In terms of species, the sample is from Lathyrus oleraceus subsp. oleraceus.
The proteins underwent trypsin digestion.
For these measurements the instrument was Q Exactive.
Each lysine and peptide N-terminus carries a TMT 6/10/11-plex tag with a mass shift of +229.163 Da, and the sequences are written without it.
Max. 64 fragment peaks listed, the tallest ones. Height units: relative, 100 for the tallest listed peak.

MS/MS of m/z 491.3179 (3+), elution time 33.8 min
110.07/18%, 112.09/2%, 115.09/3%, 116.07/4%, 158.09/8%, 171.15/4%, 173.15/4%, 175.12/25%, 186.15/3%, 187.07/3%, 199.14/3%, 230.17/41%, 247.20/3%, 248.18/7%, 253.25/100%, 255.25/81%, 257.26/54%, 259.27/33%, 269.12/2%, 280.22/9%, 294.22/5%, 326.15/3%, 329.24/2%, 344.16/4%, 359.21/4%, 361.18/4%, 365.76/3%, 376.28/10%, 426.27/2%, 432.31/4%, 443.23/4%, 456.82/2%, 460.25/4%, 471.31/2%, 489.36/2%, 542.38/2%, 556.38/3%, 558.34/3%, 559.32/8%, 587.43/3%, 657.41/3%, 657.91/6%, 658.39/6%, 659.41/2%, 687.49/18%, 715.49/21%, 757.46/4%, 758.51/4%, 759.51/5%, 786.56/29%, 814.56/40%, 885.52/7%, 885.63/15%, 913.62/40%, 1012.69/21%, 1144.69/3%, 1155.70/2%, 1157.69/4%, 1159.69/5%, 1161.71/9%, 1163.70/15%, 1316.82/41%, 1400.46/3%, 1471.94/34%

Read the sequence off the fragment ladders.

Precursor m/z 491.3179, charge 3+, neutral mass 1470.932 Da.

y ladder (C-terminus first), start = water + proton (19.018):
y1 175.12: +156.10 = R
y ion 361.18: +186.06 = a gap that fits W, or A + D, or E + G (order open)
y ion 460.25: +99.07 = V
y ion 559.32: +99.07 = V
y ion 658.39: +99.07 = V
y ion 757.46: +99.07 = V
y ion 885.52: +128.06 = Q
Intact peptide (MH+) less the final y ion: 586.42 = K(+229.16) with the terminal +229.16

b series from the N-terminal end, starting value H+ (1.007):
b1 587.43: +586.42 = K(+229.16) with the terminal +229.16
b2 715.49: +128.06 = Q
b3 814.56: +99.07 = V
b4 913.62: +99.06 = V
b5 1012.69: +99.07 = V

Partial sequence: KQVVVV(186.06 Da)R.

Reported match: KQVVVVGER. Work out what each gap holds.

186.06 = GE (calculated 186.064)
The peptide's calculated mass is 1470.929 Da.

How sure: 99%
Interpreted peaks: 230.17 [whole tag]; 913.62 [b4]; 814.56 [b3]; 1471.94 [prec]; 786.56 [a3]; 175.12 [y1]; 715.49 [b2]; 1012.69 [b5]; 687.49 [a2]; 885.63 [a4]; 559.32 [y5]; 158.09 [y1-NH3]; 885.52 [y8]; 658.39 [y6]; 294.22 [b1++]; 344.16 [y3-NH3]; 361.18 [y3]; 460.25 [y4]; 443.23 [y4-NH3]; 757.46 [y7]; 556.38 [b6++]; 587.43 [b1]; 112.09 [imm. R-NH3]; 426.27 [internal QVVV]